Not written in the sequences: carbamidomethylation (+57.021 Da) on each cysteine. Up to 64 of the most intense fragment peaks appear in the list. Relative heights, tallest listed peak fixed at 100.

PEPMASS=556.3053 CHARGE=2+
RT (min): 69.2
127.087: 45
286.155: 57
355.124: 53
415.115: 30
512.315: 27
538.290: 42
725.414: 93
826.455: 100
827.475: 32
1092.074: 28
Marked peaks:
* 725.414 = y_6
* 826.455 = y_7 +T
* 286.155 = b_2 +VW
Sequence: VWTPWLGPR
ID confidence: 80%
Also possible: nothing close
Measured neutral mass: 1110.596 Da

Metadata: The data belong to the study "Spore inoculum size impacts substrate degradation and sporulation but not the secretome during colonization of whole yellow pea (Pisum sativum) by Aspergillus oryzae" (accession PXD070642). The study covers Lathyrus oleraceus and Aspergillus oryzae RIB40. The peptides result from digestion with trypsin. The instrument in this experiment was Orbitrap Exploris 480.